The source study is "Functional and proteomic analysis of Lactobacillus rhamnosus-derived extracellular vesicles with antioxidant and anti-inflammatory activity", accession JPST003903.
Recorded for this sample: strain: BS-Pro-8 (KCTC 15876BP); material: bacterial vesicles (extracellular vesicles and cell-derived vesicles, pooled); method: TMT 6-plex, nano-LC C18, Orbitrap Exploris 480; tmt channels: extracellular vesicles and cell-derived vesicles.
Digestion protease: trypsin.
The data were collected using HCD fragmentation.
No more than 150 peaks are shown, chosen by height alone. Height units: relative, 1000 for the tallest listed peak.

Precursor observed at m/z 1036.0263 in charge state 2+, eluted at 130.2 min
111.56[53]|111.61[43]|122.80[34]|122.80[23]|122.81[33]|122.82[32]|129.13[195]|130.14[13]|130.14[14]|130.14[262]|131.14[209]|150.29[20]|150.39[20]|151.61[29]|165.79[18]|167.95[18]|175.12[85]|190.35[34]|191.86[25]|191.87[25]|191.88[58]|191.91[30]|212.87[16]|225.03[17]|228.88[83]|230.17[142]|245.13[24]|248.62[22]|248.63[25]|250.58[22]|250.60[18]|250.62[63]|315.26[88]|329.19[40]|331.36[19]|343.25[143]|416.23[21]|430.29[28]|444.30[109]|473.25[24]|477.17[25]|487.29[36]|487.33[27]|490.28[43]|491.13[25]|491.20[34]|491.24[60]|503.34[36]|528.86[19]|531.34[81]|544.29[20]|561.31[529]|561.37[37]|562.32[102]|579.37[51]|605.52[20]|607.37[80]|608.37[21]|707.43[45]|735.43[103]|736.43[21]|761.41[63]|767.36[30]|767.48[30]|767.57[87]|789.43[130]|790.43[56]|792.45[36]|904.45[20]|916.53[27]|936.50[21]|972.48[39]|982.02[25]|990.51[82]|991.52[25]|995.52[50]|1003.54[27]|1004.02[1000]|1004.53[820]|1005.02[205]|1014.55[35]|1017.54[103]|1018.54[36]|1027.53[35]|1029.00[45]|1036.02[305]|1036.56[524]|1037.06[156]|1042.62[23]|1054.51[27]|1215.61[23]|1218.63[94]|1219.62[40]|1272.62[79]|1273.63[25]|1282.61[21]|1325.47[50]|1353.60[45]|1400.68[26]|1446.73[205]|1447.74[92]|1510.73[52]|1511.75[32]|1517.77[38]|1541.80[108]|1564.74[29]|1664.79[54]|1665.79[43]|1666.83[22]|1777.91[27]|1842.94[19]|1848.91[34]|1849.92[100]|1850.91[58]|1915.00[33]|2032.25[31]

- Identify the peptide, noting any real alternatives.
  [TMT6plex]-LTYQGM[Oxidation]DIDLDAPFAR
Estimated probability: 0.99

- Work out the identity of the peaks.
  129.13 reporter; 130.14 reporter; 130.14 reporter; 130.14 reporter; 131.14 reporter; 175.12 y1; 230.17 tag ion; 315.26 a1; 343.25 b1; 444.30 b2; 473.25 y4-17; 490.28 y4; 544.29 y5-17; 561.31 y5; 562.32 y5 isotope; 579.37 a3; 607.37 b3; 608.37 b3 isotope; 707.43 a4; 735.43 b4; 736.43 b4 isotope; 789.43 y7; 790.43 y7 isotope; 792.45 b5; 904.45 y8; 990.51 b7-64; 991.52 b7-64 isotope; 1004.02 parent-64(2+); 1004.53 parent-64(2+) isotope; 1005.02 parent-64(2+) 2nd isotope; 1017.54 y9; 1018.54 y9 isotope; 1036.02 parent(2+); 1054.51 b7; 1215.61 y11-64; 1218.63 b9-64; 1272.62 y12-64; 1273.63 y12-64 isotope; 1282.61 b9; 1400.68 y13-64; 1446.73 b11-64; 1447.74 b11-64 isotope; 1510.73 b11; 1517.77 b12-64; 1564.74 b12-17; 1664.79 y15-64; 1665.79 y15-64 isotope
Another precursor seems to contribute: [TMT6plex]-SLTPGEQVDFVIVEGPR [z=2] - 329.19 y3; 430.29 b2; 531.34 b3; 916.53 y8; 1541.80 y14